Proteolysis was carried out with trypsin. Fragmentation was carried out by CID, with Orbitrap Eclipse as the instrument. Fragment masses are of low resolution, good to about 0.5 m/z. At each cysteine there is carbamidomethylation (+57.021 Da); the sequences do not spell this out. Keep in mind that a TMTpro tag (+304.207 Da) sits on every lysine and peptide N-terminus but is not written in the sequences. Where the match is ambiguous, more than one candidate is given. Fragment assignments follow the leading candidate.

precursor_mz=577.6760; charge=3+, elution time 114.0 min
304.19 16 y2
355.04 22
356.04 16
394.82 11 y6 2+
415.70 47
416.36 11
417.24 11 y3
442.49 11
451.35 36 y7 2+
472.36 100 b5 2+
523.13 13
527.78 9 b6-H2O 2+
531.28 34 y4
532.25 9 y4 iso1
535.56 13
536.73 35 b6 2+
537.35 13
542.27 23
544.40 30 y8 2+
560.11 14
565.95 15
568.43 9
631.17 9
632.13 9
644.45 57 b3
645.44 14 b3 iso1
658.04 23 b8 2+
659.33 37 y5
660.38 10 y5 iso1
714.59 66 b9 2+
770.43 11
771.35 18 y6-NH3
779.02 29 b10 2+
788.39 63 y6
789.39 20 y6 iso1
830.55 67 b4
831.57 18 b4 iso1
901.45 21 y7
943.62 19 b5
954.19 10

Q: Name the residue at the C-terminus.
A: Residue: arginine (R).

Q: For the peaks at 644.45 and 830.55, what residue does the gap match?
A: The gap comes to 186.10. The residue that fits is tryptophan (W), residue mass 186.08.

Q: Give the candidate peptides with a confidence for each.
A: LLLWLEQNLER [0.99]

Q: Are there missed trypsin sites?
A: Zero missed sites.